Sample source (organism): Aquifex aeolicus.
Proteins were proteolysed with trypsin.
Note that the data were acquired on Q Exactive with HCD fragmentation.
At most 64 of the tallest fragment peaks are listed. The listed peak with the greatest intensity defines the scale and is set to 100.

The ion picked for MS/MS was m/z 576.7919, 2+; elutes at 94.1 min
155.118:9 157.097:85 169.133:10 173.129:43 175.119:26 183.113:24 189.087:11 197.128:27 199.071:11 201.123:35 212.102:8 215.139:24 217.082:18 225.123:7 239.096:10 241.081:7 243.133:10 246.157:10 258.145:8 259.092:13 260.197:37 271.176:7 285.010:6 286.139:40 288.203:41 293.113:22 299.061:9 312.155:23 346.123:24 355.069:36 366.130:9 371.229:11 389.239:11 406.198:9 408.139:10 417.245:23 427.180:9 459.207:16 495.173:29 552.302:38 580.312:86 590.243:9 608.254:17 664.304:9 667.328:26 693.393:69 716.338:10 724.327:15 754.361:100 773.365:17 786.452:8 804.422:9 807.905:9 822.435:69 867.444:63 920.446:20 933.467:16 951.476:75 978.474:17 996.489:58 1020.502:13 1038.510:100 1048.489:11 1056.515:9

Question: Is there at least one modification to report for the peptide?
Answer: No.

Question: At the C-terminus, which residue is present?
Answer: K, that is, lysine.

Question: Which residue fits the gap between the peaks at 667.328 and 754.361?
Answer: The step is 87.033; serine (S) has residue mass 87.032 and matches it.

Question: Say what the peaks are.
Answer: 754.36 -> y6, 157.10 -> b2, 867.44 -> y7, 996.49 -> y8, 286.14 -> b3, 552.30 -> y4, 260.20 -> y2, 495.17 -> internal SDYE, 667.33 -> y5, 978.47 -> y8-H2O, 371.23 -> y3-H2O, 389.24 -> y3, 408.14 -> internal DYE, 366.13 -> internal SDY, 406.20 -> internal YEI, 258.15 -> a3

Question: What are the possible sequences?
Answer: GVELSDYEIK - 0.99

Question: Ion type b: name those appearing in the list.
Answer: b2 and b3.

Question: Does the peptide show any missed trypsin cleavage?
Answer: Count: 0.